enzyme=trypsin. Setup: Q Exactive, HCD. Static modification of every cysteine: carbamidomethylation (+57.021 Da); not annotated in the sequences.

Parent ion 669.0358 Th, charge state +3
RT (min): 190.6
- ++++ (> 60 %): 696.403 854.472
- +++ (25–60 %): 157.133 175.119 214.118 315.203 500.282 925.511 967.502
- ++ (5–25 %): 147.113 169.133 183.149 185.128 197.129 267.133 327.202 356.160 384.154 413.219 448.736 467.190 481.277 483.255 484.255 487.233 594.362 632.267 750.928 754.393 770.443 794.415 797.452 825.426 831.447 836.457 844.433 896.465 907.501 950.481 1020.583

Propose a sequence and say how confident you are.
VNICPLGAAALAGTPVPIDR
How sure: near certain, 99%

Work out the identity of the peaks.
157.133 internal-AL-CO, 169.133 internal-PV-CO, 175.119 y1+, 185.128 internal-AL, 197.129 internal-PV, 214.118 b2+, 327.202 b3+, 481.277 internal-PLGAAA, 483.255 y4-NH3+, 484.255 internal-ICPL, 487.233 b4+, 500.282 y4+, 696.403 y6+, 750.928 y16-H2O++, 754.393 b7+, 797.452 y7+, 825.426 b8+, 836.457 y8-H2O+, 854.472 y8+, 896.465 b9+, 907.501 y9-H2O+, 925.511 y9+, 950.481 b10-NH3+, 967.502 b10+, 1020.583 y10-H2O+

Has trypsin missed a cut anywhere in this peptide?
No, none.